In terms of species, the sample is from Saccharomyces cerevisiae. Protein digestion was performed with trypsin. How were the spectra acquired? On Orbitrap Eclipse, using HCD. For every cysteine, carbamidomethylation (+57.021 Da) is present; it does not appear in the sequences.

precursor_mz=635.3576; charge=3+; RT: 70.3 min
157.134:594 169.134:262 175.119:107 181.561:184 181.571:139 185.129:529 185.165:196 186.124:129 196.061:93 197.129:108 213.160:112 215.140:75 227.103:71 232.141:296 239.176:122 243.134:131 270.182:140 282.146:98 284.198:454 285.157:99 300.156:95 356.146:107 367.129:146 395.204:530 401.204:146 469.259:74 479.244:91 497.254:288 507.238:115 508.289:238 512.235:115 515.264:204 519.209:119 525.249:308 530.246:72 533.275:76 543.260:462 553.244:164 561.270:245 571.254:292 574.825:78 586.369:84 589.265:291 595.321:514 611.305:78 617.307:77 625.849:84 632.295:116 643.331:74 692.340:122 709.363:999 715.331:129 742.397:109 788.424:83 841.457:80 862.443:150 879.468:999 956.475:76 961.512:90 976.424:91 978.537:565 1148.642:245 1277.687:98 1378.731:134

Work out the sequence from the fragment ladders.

From precursor m/z 635.3576 and charge 3+, the neutral mass comes to 1903.051 Da.

The y ladder begins at 19.018 (water plus a proton) and is read from the C-terminus:
y1 175.119: +156.101 = R
y2 232.141: +57.022 = G
y3 395.204: +163.063 = Y
y4 508.289: +113.085 = L/I
y5 595.321: +87.032 = S
y6 709.363: +114.042 = N
y? 879.468: +170.105 = a gap that fits A + V, or G + L/I (order open)
y? 978.537: +99.069 = V
y? 1148.642: +170.105 = a gap that fits A + V, or G + L/I (order open)
y? 1277.687: +129.045 = E
y? 1378.731: +101.044 = T
What is left from the last y ion to MH+: 525.33 = a gap (residues unknown)

From the N-terminus, the b series, with one proton (1.007) as its origin:
b2 185.129: +184.122 = a gap that fits A + L/I (order open)
b3 284.198: +99.069 = V

The complement of y 1378.731 lies 242.14 from b 284.198: a gap that fits E + L/I, or K + N (order open)

Sequence with mass gaps: {184.122}V{242.14}TE{170.105}V{170.105}NSLYGR. Each L may be isoleucine.

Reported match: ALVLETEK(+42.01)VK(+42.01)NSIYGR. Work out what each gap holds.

The gap of 184.122 is AL, calculated 184.121.
The gap of 242.14 is LE, calculated 242.127.
The gap of 170.105 is K(+42.01), calculated 170.106.
The gap of 170.105 is K(+42.01), calculated 170.106.
Its calculated mass is 1903.041 Da, and the precursor gives 1903.051.

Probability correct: 90%
Ions assigned: 879.468 is y7, 709.363 is y6, 157.134 is a2, 978.537 is y8, 395.204 is y3, 185.129 is b2, 595.321 is y5, 284.198 is b3, 232.141 is y2, 1148.642 is y9, 508.289 is y4, 185.165 is internal LV-CO, 862.443 is y7-NH3, 401.204 is internal TEK(+42.01), 270.182 is internal K(+42.01)V, 1378.731 is y11, 243.134 is internal LE, 692.340 is y6-NH3, 213.160 is internal LV, 175.119 is y1, 285.157 is internal K(+42.01)N, 282.146 is internal EK(+42.01)-H2O, 1277.687 is y10, 300.156 is internal EK(+42.01), 961.512 is y8-NH3, 574.825 is y9^2, 215.140 is internal LE-CO, 530.246 is internal ETEK(+42.01)